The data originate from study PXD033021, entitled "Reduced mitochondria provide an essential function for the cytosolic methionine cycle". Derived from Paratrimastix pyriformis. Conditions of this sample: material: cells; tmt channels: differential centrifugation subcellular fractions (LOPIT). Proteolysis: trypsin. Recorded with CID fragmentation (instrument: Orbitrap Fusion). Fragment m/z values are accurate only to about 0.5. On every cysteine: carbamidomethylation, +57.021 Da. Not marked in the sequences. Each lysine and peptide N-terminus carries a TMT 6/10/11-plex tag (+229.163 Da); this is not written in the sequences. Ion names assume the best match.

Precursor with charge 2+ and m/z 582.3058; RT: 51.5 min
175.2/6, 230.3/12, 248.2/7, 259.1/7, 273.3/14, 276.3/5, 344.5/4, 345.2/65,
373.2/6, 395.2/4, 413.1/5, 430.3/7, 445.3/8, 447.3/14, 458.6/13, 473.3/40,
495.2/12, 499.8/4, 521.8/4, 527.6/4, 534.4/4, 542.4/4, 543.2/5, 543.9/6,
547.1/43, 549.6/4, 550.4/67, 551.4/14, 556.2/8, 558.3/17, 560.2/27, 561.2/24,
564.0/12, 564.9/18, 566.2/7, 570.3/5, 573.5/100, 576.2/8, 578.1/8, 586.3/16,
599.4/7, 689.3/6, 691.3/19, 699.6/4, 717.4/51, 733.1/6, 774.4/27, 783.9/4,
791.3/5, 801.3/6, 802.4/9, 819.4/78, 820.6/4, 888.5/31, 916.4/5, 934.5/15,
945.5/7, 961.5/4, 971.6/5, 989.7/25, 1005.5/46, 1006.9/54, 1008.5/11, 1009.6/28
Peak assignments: {"y1+": 175.2, "y2+": 276.3, "y4+": 447.3, "y5+": 578.1, "y6+": 691.3, "y7+": 819.4, "b1+": 345.2, "b2+": 473.3, "b3+": 586.3, "b4+": 717.4, "b5+": 774.4, "b6+": 888.5, "y2-NH3+": 259.1, "y3-NH3+": 373.2, "y4-NH3+": 430.3, "y5-H2O+": 560.2, "y7-H2O+": 801.3, "y7-NH3+": 802.4, "b7-H2O+": 971.6, "a2+": 445.3, "a3+": 558.3, "a7+": 961.5, "prec-H2O++": 573.5, "y7+ iso1": 820.6}
Peptide call: DQLMGNTR (high, 99%)
Elemental formula: C44[13C]4H83N14[15N]O16S; Monoisotopic mass: 1162.5967 Da; Share of listed intensity explained: 51%; Bond coverage: 7 of 7; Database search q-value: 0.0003; Protein's organism: Paratrimastix pyriformis; Precursor neutral mass: 1162.597 Da; Residues whose order the peaks leave open: none